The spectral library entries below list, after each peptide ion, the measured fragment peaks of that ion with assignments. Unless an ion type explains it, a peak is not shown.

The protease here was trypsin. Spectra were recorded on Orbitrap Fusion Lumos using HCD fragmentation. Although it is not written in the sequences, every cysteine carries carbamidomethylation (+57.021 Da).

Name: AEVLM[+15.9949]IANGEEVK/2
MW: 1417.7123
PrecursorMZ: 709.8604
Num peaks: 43
129.102 5 y1-H2O
130.086 4 y1-NH3
147.112 9 y1
173.091 26 a2
185.164 8 internal VL-CO
201.086 82 b2
213.159 7 internal VL
233.129 16 internal LM[+15.9949]-CO
246.180 15 y2
261.125 27 internal LM[+15.9949]
272.160 5 a3
300.154 68 b3
332.163 6 internal M[+15.9949]IA
357.212 7 y3-H2O
360.194 14 internal VLM[+15.9949]
374.209 6 internal LM[+15.9949]I
375.222 8 y3
385.243 5 a4
413.238 13 b4
430.156 4 internal NGEE
445.247 4 internal LM[+15.9949]IA
471.747 9 y9-CH4SO 2+
496.275 6 b5-CH4SO
503.746 7 y9 2+
532.278 4 a5
560.276 22 b5
561.284 24 y5
609.357 5 b6-CH4SO
658.301 4 y6-NH3
673.357 4 b6
675.328 39 y6
677.861 9 parent-CH4SO 2+
729.341 6 y7-NH3
746.364 100 y7
842.424 4 y8-NH3
859.447 92 y8
942.484 48 y9-CH4SO
989.458 5 y9-NH3
1006.482 65 y9
1055.567 31 y10-CH4SO
1119.565 31 y10
1154.635 9 y11-CH4SO
1218.631 7 y11
Posterior probability: 0.99

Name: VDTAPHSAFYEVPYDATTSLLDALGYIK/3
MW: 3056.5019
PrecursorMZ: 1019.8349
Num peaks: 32
233.127 17 internal PY-CO
260.196 16 y2
261.122 14 internal PY
300.154 14 internal LDA
376.148 52 internal PYD
447.184 19 internal PYDA
462.269 10 y4-H2O
480.280 21 y4
593.362 9 y5
664.398 21 y6
708.327 12 b7
779.358 10 b8
779.425 28 y7
862.443 11 y16-NH3 2+
870.951 14 y16 2+
892.506 34 y8
926.433 23 b9
1005.590 18 y9
1089.490 26 b10
1092.620 30 y10
1193.668 32 y11
1218.534 94 b11
1294.718 20 y12
1295.723 20 y12 13C
1299.595 12 b12-H2O
1317.602 100 b12
1365.750 13 y13
1480.782 19 y14
1481.780 20 y14 13C
1643.833 10 y15
1740.898 26 y16
1741.896 34 y16 13C
Posterior probability: 0.99

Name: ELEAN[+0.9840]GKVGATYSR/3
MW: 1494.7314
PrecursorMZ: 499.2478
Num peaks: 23
136.075 18 immonium Y
175.117 8 y1
186.122 11 internal GK
215.138 52 a2
225.122 17 b2-H2O
243.133 14 b2
262.149 7 y2
285.191 6 internal GKV
372.185 6 internal AN[+0.9840]GK
400.217 11 internal N[+0.9840]GKV
408.184 5 y3-NH3
425.212 11 y3
441.242 12 y8 2+
469.753 15 y9 2+
526.259 13 y4
527.266 30 y10 2+
562.783 14 y11 2+
563.287 17 y11 2+ 13C
597.295 11 y5
618.301 15 y12-H2O 2+
654.317 100 y6
753.384 71 y7
881.473 8 y8
Posterior probability: 0.99

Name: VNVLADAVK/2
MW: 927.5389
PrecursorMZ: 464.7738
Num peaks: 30
129.101 5 y1-H2O
130.085 4 y1-NH3
147.112 16 y1
185.127 3 internal LA
185.164 6 internal VL-CO
186.123 27 a2
187.070 4 internal AD
197.091 24 b2-NH3
213.158 7 internal VL
214.117 100 b2
228.170 3 y2-H2O
246.180 14 y2
258.107 22 internal ADA
286.138 4 internal DAV
296.159 6 b3-NH3
300.154 15 internal LAD
313.185 12 b3
317.217 23 y3
327.200 5 internal NVL
357.175 13 internal ADAV
371.190 22 internal LADA
399.222 7 internal VLAD
432.243 17 y4
503.279 69 y5
616.362 76 y6
666.343 2 b7-NH3
683.369 2 b7
715.430 53 y7
812.445 9 y8-NH3
829.472 35 y8
Posterior probability: 0.99